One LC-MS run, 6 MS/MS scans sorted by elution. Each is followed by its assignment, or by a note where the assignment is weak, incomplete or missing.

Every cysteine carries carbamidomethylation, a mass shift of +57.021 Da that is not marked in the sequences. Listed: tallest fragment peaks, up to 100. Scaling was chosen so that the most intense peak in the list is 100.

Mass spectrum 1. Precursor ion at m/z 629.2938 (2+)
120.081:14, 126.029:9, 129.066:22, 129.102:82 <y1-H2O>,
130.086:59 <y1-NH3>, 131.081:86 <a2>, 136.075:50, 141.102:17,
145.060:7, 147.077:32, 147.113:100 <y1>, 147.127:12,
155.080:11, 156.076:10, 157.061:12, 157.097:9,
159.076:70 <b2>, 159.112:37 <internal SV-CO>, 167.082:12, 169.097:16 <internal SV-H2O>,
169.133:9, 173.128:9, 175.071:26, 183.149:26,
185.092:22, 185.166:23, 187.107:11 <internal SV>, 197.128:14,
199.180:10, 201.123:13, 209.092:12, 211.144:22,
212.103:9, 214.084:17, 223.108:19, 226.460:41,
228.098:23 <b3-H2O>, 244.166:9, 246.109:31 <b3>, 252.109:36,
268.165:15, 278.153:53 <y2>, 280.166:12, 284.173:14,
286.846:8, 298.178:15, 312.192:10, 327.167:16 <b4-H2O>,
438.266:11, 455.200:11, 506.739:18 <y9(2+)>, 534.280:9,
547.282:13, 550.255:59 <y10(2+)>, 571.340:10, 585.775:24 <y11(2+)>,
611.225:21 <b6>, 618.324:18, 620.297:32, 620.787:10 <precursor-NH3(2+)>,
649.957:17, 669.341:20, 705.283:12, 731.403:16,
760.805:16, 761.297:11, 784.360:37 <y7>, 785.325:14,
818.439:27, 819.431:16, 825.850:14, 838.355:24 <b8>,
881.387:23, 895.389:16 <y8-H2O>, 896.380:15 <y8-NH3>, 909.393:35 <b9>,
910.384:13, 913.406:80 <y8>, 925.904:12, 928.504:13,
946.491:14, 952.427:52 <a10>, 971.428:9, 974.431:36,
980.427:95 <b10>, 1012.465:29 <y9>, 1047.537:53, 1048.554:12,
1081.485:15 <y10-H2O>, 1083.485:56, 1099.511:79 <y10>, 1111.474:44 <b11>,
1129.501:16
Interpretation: SASVEDINAAMK, carrying a sodium ion in place of a proton (+21.982 Da) at an undetermined site - very likely, 90%

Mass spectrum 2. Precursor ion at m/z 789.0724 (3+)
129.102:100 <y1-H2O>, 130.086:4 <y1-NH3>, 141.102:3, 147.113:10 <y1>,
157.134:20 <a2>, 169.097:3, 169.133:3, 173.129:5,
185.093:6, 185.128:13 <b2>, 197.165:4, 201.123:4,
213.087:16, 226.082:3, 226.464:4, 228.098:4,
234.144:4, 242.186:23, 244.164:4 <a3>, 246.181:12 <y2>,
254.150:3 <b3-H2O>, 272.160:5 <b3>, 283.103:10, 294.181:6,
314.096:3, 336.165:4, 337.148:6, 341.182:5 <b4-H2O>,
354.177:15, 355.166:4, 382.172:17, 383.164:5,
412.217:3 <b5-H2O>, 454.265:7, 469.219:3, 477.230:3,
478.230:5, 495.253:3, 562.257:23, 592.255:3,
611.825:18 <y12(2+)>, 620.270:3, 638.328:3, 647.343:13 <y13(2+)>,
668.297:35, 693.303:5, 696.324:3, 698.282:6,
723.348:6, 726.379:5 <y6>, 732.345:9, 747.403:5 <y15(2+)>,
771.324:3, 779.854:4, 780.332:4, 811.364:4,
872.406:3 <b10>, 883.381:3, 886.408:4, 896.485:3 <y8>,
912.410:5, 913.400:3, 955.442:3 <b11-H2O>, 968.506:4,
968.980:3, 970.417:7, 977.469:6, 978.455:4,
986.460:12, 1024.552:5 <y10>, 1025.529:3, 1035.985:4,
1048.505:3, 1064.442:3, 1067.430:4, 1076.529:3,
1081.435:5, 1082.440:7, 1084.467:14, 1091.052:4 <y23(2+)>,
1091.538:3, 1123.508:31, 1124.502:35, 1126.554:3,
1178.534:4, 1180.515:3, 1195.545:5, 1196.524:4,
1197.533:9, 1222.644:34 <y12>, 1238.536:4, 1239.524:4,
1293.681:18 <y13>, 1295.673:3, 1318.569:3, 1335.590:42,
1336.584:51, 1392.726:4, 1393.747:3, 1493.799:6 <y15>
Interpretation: ALSSAGN[+0.9840]GNVTVAPTGAGIHEVDVK - likely, 80%; alternatively ALSSAGNGN[+0.9840]VTVAPTGAGIHEVDVK - long shot, 15%

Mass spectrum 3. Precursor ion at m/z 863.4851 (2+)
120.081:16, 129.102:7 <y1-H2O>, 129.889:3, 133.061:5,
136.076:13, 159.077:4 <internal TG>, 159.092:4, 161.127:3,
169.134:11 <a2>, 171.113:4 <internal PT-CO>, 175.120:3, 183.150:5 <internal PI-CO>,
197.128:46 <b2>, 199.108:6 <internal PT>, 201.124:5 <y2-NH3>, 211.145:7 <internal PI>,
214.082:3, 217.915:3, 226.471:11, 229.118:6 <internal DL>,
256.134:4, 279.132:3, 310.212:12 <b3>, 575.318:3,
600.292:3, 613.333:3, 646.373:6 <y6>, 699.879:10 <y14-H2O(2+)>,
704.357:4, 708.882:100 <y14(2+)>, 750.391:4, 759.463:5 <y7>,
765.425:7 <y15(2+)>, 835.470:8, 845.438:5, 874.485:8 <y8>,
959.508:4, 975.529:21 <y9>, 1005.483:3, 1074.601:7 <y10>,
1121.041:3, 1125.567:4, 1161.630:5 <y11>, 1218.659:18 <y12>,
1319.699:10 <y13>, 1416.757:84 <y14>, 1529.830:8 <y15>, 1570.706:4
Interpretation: VPIPTGSVTDLTAE[+14.0157]LAK - likely, 75%; alternatively VPIPTGSVTDLTAELAK[+14.0157] - long shot, 5%; alternatively none of these - long shot, 20%

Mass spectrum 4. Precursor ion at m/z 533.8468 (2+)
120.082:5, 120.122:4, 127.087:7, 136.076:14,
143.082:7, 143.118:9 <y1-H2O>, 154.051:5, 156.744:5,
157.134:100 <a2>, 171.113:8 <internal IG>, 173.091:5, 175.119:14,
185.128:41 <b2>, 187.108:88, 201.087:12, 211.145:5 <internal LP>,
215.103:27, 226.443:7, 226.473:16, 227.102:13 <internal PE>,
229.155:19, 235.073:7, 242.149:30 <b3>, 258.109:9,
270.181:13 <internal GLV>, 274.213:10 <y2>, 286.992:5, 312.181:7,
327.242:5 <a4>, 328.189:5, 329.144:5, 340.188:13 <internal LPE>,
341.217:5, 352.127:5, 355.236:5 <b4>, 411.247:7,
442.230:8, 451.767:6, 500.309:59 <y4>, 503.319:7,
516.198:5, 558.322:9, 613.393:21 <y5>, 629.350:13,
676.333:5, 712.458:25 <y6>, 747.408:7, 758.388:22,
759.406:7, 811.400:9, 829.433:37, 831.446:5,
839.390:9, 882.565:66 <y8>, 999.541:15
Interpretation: AIGLVLPELK[+14.0157] - very likely, 85%; alternatively none of these - long shot, 15%
Cleavages seen: 6 of 9 | Order taken from the database: A1-I2, P7-E8, L9-K10

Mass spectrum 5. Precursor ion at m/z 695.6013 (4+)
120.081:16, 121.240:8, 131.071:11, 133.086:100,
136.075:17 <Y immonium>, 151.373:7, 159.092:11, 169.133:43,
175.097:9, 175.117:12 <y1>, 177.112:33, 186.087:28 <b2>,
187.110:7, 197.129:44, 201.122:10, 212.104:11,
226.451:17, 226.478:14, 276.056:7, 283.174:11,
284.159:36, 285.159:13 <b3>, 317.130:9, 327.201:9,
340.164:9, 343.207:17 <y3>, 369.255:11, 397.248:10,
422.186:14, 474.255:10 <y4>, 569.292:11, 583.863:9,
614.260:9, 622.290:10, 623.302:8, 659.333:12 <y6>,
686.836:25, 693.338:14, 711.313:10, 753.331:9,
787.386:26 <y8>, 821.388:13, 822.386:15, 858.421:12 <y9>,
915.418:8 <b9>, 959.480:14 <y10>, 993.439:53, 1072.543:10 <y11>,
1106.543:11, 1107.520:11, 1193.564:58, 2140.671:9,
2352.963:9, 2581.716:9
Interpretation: ANVPASM[+15.9949]VEYVIMGQVLTAGAGQMPAR isolated at M+2 - likely, 80%; alternatively ANVPASMVEYVIM[+15.9949]GQVLTAGAGQMPAR isolated at M+2 - long shot, 5%

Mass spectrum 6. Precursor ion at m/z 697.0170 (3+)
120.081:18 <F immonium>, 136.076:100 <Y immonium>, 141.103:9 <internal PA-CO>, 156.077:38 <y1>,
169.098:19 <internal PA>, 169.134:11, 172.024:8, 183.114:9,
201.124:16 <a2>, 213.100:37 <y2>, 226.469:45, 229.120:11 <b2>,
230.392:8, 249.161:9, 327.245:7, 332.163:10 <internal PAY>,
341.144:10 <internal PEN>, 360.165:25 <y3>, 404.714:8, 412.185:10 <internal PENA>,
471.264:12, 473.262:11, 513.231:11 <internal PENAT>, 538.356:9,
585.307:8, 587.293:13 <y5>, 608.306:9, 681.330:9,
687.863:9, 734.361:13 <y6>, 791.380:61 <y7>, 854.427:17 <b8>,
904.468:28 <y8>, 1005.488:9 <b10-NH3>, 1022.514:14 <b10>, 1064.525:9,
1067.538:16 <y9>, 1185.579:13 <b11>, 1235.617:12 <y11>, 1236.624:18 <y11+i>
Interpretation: LDLPENATPAYLGFNLFGH - near certain, 99%
Cleavages seen: 10 of 18 | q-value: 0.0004 | Order taken from the database: L1-D2, L3-T8, P9-A10, N15-L16

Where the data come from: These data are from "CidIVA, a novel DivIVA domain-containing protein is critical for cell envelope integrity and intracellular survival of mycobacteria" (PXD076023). FLAG immunoprecipitation from cell lysates; reduction with TCEP, alkylation with iodoacetamide, trypsin digestion 16 h at 37 °C, C18 cleanup; LC-MS/MS on Orbitrap, Proteome Discoverer results. Conditions of this sample: organism: Mycobacterium smegmatis; material: cell lysate immunoprecipitate; treatment: anti-FLAG pull-down; time: 12 h growth. Proteolysis was carried out with trypsin. Spectra from orbitrap, fragmentation method HCD.